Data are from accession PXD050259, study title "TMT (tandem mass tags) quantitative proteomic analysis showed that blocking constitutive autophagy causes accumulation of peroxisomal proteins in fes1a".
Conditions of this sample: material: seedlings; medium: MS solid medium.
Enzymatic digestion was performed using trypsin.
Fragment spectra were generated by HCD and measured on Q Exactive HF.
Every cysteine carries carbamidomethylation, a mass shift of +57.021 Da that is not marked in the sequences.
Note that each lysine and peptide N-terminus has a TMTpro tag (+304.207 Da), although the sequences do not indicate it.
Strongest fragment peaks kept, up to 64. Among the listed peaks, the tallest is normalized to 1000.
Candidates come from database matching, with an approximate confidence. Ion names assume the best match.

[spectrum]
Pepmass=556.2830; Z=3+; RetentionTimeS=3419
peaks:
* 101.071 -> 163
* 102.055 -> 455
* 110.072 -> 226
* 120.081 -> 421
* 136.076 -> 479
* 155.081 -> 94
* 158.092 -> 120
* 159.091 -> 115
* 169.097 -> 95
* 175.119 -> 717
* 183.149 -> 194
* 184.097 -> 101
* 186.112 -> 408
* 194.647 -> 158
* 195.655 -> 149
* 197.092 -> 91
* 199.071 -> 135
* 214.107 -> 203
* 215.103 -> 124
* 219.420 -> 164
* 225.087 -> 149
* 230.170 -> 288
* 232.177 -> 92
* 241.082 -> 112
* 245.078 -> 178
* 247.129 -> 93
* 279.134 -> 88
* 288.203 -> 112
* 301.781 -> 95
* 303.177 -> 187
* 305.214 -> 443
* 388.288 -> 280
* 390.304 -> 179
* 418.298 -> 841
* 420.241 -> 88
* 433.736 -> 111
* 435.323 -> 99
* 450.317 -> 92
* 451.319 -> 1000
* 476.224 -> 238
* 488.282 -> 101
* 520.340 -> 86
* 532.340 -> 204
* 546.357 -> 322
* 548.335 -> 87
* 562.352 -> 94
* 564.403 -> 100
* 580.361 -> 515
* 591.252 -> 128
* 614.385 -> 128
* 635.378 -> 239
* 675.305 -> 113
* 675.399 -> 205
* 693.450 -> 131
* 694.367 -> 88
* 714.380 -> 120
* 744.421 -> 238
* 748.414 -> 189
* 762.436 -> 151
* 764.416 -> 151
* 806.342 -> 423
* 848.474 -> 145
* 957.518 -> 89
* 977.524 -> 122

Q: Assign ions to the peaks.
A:
175.119 → y1
476.224 → y3
591.252 → y4
806.342 → y6
418.298 → b1
546.357 → b2
675.399 → b3
762.436 → b4
158.092 → y1-NH3
744.421 → b4-H2O
390.304 → a1
101.071 → imm(Q)
102.055 → imm(E)
159.091 → imm(W)
305.214 → whole tag

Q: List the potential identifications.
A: IQESVSQDWDR (99%)

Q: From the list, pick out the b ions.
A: b1, b2, b3 and b4.